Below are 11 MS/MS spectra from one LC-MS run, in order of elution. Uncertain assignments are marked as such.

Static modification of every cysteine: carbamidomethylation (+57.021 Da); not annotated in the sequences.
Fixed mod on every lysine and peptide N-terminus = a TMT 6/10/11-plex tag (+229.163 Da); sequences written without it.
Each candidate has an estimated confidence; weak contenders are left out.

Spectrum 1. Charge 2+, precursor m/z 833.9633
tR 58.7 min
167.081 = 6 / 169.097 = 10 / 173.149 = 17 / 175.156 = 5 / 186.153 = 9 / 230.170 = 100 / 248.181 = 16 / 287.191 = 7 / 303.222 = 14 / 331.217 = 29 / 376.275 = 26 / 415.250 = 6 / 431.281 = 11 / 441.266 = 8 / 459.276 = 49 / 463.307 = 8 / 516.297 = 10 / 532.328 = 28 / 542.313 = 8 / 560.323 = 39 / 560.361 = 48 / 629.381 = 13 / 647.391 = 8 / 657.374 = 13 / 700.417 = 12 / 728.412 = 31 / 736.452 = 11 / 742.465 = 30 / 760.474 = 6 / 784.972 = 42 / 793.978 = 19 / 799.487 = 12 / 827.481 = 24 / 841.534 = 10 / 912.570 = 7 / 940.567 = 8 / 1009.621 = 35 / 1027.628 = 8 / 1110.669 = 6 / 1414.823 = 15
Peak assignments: 230.170 [tag ion] | 459.276 [b2] | 560.361 [y3] | 784.972 [parent-H3PO4(2+)] | 560.323 [b3] | 1009.621 [y8-H3PO4] | 728.412 [b5] | 742.465 [y5-H3PO4] | 331.217 [b1] | 532.328 [a3] | 376.275 [y1] | 827.481 [b6] | 303.222 [a1] | 657.374 [b4] | 629.381 [y4-H3PO4] | 799.487 [a6] | 700.417 [a5] | 431.281 [a2] | 169.097 [int. PA] | 841.534 [y6-H3PO4] | 940.567 [b7] | 463.307 [y2] | 441.266 [b2-H2O] | 542.313 [b3-H2O] | 912.570 [y7-H3PO4] | 1110.669 [y9-H3PO4]
Best match: TQTPAVLS[Phospho]PSK
How sure: very strong, 99%
Also possible: none in contention

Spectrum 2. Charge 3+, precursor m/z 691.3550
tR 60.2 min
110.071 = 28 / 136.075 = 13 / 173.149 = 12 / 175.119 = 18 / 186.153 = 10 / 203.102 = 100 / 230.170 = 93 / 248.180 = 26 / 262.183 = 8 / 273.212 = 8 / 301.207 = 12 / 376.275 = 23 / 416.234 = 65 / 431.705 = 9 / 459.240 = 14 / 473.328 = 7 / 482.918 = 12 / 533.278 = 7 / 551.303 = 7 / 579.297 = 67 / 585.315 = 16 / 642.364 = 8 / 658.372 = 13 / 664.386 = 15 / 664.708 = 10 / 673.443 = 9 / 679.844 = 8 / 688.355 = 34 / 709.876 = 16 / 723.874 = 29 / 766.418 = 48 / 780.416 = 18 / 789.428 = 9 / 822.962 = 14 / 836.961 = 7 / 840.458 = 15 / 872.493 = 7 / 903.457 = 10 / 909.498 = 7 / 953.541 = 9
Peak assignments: 203.102 [y2] | 230.170 [tag ion] | 579.297 [b3] | 416.234 [b2] | 688.355 [b10-H3PO4(2+)] | 723.874 [b11-H3PO4(2+)] | 110.071 [Imm-H] | 780.416 [b12-H3PO4(2+)] | 585.315 [b8(2+)] | 136.075 [Imm-Y] | 301.207 [b1] | 789.428 [b5] | 273.212 [a1] | 551.303 [a3] | 836.961 [b13-H3PO4(2+)]
Best match: ADYIPSHRHS[Phospho]AIIVPS
How sure: strong, 95%
Also possible: ADYIPS[Phospho]HRHSAIIVPS (very weak, 5%)

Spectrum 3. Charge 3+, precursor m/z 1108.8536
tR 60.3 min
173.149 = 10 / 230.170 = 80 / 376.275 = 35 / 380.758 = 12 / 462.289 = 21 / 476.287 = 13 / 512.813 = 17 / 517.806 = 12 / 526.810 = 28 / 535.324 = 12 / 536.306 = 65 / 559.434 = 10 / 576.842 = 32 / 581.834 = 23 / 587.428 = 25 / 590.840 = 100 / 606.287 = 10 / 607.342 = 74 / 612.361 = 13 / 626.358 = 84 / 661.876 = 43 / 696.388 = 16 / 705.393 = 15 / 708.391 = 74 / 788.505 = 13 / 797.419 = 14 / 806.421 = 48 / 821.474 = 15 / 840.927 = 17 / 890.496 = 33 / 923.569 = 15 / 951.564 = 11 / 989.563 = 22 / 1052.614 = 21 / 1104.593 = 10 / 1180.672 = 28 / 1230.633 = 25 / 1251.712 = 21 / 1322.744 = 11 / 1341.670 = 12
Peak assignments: 590.840 [b7(2+)] | 626.358 [b8(2+)] | 230.170 [tag ion] | 607.342 [y3] | 708.391 [y4] | 536.306 [y2] | 806.421 [b12(2+)] | 661.876 [b9(2+)] | 376.275 [y1] | 890.496 [y6-H3PO4] | 1180.672 [b7] | 526.810 [b6(2+)] | 587.428 [b1] | 581.834 [b7-H2O(2+)] | 989.563 [y7-H3PO4] | 1052.614 [b6] | 1251.712 [b8] | 840.927 [b13-H3PO4(2+)] | 696.388 [b10-H2O(2+)] | 923.569 [a5] | 821.474 [y5] | 705.393 [b10(2+)] | 797.419 [b12-H2O(2+)] | 788.505 [b4] | 476.287 [b5(2+)] | 517.806 [b6-H2O(2+)] | 1322.744 [b9] | 951.564 [b5] | 559.434 [a1] | 1104.593 [y8-H3PO4]
Best match: KGGSYTQAASSDS[Phospho]AQGSDVS[Phospho]LTACK as its M+1 isotope
How sure: weak, 40%
Also possible: KGGSYTQAASSDSAQGS[Phospho]DVS[Phospho]LTACK as its M+1 isotope (very weak, 25%); KGGSYTQAAS[Phospho]SDSAQGSDVS[Phospho]LTACK as its M+1 isotope (very weak, 15%); KGGSYTQAASS[Phospho]DSAQGSDVS[Phospho]LTACK as its M+1 isotope (very weak, 15%)

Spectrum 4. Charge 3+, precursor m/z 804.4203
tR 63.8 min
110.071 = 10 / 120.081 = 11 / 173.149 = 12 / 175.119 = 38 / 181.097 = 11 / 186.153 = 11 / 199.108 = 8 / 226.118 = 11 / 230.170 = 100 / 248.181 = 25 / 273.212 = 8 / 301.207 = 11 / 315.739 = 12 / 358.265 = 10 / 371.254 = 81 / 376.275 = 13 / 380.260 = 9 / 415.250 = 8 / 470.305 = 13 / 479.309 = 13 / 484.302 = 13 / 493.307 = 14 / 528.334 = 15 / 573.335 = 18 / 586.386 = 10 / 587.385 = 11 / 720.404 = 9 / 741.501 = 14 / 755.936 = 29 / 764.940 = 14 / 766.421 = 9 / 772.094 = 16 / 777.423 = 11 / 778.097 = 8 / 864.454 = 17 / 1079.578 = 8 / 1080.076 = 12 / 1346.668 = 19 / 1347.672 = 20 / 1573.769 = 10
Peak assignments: 230.170 [tag ion] | 371.254 [b3-H3PO4(2+)] | 175.119 [y1] | 573.335 [y5] | 864.454 [y8] | 741.501 [b3-H3PO4] | 484.302 [b5-H3PO4(2+)] | 301.207 [b1] | 226.118 [int. PGA] | 777.423 [y7] | 120.081 [Imm-F] | 720.404 [y6] | 273.212 [a1]
Best match: AKT[Phospho]PEPGAQQSGFPTLSR as its M+1 isotope
How sure: strong, 85%
Also possible: none in contention

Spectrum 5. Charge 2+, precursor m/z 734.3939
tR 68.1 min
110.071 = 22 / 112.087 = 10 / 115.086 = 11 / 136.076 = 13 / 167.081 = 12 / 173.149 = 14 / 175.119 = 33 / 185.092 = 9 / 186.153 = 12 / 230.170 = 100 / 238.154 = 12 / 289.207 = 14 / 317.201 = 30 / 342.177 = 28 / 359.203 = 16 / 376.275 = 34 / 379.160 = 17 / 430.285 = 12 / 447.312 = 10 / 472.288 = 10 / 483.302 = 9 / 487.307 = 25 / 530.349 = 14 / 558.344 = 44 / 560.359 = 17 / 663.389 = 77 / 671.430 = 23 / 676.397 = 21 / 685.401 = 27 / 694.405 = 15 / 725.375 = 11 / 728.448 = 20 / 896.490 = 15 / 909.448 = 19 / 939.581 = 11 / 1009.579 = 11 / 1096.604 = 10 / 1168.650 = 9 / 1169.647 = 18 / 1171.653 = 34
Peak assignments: 230.170 [tag ion] | 558.344 [b4] | 175.119 [y1] | 317.201 [b1] | 342.177 [y3-NH3] | 685.401 [parent-H3PO4(2+)] | 487.307 [b3] | 671.430 [b5] | 728.448 [b6] | 359.203 [y3] | 530.349 [a4] | 289.207 [a1] | 430.285 [b2] | 472.288 [y4] | 112.087 [Imm-R-NH3]
Best match: SLGAIGTS[Phospho]LPSR
How sure: moderate, 70%
Also possible: SLGAIGT[Phospho]SLPSR (very weak, 30%)

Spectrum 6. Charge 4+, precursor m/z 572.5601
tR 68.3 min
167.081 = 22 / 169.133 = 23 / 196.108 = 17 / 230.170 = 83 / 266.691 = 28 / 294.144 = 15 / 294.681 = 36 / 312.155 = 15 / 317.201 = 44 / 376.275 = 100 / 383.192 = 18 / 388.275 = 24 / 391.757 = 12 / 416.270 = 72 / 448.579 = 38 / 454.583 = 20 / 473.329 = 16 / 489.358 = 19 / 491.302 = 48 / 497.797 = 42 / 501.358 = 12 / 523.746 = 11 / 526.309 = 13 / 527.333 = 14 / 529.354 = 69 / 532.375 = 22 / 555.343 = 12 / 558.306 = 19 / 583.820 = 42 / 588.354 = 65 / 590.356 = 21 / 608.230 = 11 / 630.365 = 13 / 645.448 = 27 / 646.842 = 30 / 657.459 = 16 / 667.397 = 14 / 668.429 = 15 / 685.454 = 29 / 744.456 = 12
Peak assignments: 376.275 [y1] | 230.170 [tag ion] | 588.354 [y3] | 491.302 [y2] | 583.820 [b9(2+)] | 497.797 [b7(2+)] | 294.681 [y3(2+)] | 646.842 [b11-H3PO4(2+)] | 685.454 [b4] | 657.459 [a4] | 668.429 [b4-NH3] | 526.309 [b8(2+)] | 391.757 [b5(2+)] | 555.343 [b3-NH3]
Best match: RSVLPPDGN[Deamidated]GS[Phospho]PVLPDK
How sure: strong, 90%
Also possible: none in contention

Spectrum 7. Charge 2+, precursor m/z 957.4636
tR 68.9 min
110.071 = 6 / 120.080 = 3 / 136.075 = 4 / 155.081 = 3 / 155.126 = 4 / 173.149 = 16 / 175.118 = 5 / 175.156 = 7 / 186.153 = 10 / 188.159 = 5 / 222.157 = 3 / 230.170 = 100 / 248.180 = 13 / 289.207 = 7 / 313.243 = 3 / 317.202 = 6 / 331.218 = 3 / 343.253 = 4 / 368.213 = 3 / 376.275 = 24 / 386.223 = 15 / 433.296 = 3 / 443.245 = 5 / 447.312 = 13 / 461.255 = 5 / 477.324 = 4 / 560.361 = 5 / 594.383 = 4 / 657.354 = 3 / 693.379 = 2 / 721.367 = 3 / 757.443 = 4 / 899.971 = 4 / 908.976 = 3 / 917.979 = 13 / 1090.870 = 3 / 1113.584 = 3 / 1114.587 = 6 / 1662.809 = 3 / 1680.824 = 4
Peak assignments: 230.170 [tag ion] | 376.275 [y1] | 386.223 [b2-H2O] | 447.312 [y2] | 289.207 [a1] | 317.202 [b1] | 443.245 [b3-H2O] | 461.255 [b3] | 594.383 [y3] | 136.075 [Imm-Y] | 757.443 [y4] | 120.080 [Imm-F] | 1113.584 [y9]
Best match: SSGPY[Phospho]GGGGQYFAK
How sure: strong, 90%
Also possible: SSGPYGGGGQY[Phospho]FAK (very weak, 10%)

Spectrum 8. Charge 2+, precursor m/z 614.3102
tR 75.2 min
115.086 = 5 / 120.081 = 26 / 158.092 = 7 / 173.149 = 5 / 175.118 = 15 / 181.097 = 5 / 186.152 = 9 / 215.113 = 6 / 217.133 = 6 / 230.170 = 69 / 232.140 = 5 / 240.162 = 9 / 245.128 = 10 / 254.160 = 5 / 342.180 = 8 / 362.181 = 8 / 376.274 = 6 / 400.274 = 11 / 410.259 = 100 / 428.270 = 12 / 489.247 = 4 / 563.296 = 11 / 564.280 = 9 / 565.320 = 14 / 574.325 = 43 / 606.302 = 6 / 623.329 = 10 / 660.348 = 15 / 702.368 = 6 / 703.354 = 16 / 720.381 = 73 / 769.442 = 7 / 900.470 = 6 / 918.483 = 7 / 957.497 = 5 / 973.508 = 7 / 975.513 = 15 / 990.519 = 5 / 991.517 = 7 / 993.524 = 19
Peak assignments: 410.259 [b2-H3PO4] | 720.381 [y6] | 230.170 [tag ion] | 120.081 [Imm-F] | 703.354 [y6-NH3] | 175.118 [y1] | 565.320 [parent-H3PO4(2+)] | 245.128 [int. PF] | 623.329 [y5] | 342.180 [int. PPF] | 362.181 [y3-NH3] | 158.092 [y1-NH3] | 217.133 [int. PF-CO] | 215.113 [y2-NH3] | 606.302 [y5-NH3] | 232.140 [y2] | 489.247 [int. PPFF]
Best match: PT[Phospho]PPFFGR
How sure: very strong, 99%
Also possible: none in contention

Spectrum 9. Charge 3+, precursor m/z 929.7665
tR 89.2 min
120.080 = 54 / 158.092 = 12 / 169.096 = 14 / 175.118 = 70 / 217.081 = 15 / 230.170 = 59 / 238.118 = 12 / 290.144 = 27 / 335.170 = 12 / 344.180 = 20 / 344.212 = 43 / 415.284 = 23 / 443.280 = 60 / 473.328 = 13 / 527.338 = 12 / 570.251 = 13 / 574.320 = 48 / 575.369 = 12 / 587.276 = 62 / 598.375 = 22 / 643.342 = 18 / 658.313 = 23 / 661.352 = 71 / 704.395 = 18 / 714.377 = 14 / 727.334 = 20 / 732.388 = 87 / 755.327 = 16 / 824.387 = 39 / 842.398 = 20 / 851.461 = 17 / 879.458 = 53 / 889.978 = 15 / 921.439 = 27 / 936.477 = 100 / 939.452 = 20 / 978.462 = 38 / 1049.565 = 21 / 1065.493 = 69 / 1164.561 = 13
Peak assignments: 175.118 [y1] | 1065.493 [y11-H3PO4] | 587.276 [y5] | 443.280 [b2] | 230.170 [tag ion] | 120.080 [Imm-F] | 344.212 [b1] | 824.387 [y8-H3PO4] | 978.462 [y10-H3PO4] | 290.144 [y2] | 921.439 [y9-H3PO4] | 415.284 [a2] | 658.313 [y6] | 727.334 [y7-H3PO4] | 217.081 [int. TD] | 169.096 [int. AP] | 1164.561 [y12-H3PO4] | 570.251 [y5-NH3] | 158.092 [y1-NH3]
Best match: NVM[Oxidation]SAFGLTDDQVSGPPS[Phospho]APAEDR as its M+1 isotope
How sure: strong, 90%
Also possible: none in contention

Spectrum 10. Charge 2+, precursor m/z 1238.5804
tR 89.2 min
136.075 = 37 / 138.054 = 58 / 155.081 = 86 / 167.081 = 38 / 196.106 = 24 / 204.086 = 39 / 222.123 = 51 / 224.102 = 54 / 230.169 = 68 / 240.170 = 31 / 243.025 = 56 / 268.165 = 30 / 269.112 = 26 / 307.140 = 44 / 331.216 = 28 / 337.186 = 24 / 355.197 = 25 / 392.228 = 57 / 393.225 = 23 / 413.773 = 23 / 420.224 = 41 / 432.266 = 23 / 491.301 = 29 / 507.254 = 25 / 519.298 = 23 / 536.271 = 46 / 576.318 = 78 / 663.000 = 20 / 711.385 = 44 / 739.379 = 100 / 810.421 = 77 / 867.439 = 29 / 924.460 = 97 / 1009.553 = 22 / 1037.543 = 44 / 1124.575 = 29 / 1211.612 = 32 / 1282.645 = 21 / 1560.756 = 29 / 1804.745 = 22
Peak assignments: 739.379 [b5] | 924.460 [b8] | 155.081 [int. PG] | 576.318 [b4] | 810.421 [b6] | 230.169 [tag ion] | 536.271 [y5] | 711.385 [a5] | 1037.543 [b9] | 136.075 [Imm-Y] | 1211.612 [b11] | 268.165 [int. PGL] | 867.439 [b7] | 1124.575 [b10] | 491.301 [a3] | 331.216 [b1] | 269.112 [y2] | 355.197 [int. PGLS] | 432.266 [b2] | 519.298 [b3] | 1009.553 [a9] | 1282.645 [b12]
Best match: TTSGYAGGLSSAYGGLTS[Phospho]PGLSY
How sure: moderate, 75%
Also possible: TTSGYAGGLSSAYGGLT[Phospho]SPGLSY (very weak, 15%); TTSGYAGGLSSAY[Phospho]GGLTSPGLSY (very weak, 5%)

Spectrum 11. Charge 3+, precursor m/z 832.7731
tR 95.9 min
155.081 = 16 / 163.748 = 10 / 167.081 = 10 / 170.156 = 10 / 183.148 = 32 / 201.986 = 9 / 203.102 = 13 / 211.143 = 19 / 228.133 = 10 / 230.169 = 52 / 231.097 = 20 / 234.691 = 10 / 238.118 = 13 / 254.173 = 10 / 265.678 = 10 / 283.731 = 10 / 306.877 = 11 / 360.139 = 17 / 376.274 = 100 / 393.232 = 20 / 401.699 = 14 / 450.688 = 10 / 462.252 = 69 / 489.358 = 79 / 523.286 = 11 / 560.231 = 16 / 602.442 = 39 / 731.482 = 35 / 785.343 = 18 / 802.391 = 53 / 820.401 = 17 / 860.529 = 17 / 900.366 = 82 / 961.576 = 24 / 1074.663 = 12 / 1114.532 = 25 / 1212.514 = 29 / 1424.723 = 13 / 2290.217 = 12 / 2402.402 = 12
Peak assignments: 376.274 [y1] | 900.366 [b5] | 489.358 [y2] | 462.252 [b2-H3PO4] | 802.391 [b5-H3PO4] | 230.169 [tag ion] | 602.442 [y3] | 731.482 [y4] | 183.148 [int. PL-CO] | 1212.514 [b9] | 1114.532 [b9-H3PO4] | 961.576 [y6] | 393.232 [b1] | 231.097 [int. TE] | 211.143 [int. PL] | 785.343 [b4] | 360.139 [int. TEE] | 860.529 [y5] | 560.231 [b2] | 155.081 [int. GP] | 203.102 [int. TE-CO] | 1074.663 [y7] | 523.286 [int. PSAGPL]
Best match: YS[Phospho]PQDPSAGPLLTEELIK
How sure: very strong, 99%
Also possible: none in contention

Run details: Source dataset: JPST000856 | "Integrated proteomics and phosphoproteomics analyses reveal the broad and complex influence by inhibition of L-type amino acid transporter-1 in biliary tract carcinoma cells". Species sampled: Homo sapiens. Recorded for this sample: strain: HuCCT1; material: biliary tract cancer cells; extract: IMAC phosphopeptide enrichment. The proteins were cleaved with trypsin. Acquisition instrument: Q Exactive.